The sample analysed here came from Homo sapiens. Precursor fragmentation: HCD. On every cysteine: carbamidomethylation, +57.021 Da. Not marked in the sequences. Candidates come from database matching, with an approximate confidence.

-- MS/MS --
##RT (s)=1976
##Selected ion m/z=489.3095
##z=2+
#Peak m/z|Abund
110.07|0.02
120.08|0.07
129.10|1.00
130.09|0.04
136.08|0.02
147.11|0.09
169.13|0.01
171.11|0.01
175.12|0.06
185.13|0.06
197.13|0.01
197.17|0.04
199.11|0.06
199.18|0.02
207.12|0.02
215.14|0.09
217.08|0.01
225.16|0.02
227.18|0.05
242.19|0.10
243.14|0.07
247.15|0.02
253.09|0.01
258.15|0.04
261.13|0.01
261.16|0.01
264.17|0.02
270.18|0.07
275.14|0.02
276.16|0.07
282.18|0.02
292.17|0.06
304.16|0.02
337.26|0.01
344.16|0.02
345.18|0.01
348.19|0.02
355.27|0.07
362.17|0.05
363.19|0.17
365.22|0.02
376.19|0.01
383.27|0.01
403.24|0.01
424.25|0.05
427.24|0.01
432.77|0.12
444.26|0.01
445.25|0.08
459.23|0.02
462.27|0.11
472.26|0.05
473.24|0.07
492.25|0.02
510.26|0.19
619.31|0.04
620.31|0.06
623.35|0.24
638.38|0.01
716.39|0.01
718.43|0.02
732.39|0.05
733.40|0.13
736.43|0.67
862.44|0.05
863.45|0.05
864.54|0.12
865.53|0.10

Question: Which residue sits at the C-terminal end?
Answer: Lysine (K).

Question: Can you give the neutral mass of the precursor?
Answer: From (m/z − 1.00728) × 2 we get 976.604 Da.

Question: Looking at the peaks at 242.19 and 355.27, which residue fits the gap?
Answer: The spacing comes out at 113.08. That corresponds to leucine or isoleucine (L/I), residue mass 113.08.

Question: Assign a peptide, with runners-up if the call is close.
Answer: LKILFSEK
Assignment confidence: very high

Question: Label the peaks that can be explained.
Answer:
  120.08 imm F
  129.10 y1-H2O
  130.09 y1-NH3
  147.11 y1
  199.18 IL-CO internal
  217.08 SE internal
  225.16 b2-NH3
  227.18 IL internal
  242.19 b2
  258.15 y2-H2O
  261.16 LF internal
  276.16 y2
  337.26 b3-H2O
  345.18 y3-H2O
  348.19 LFS internal
  355.27 b3
  363.19 y3
  424.25 y7-NH3(2+)
  432.77 y7(2+)
  492.25 y4-H2O
  510.26 y4
  623.35 y5
  736.43 y6

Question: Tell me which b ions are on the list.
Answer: b2 and b3.

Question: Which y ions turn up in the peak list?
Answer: y1, y2, y3, y4, y5, y6 and y7.

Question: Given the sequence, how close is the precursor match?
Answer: With a calculated m/z of 489.3051, the error comes to +8.9 ppm.

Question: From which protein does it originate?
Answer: ERO1-like protein alpha (ERO1A, Q96HE7), residues 412 to 419; the same sequence is also encoded elsewhere (other genes: 1).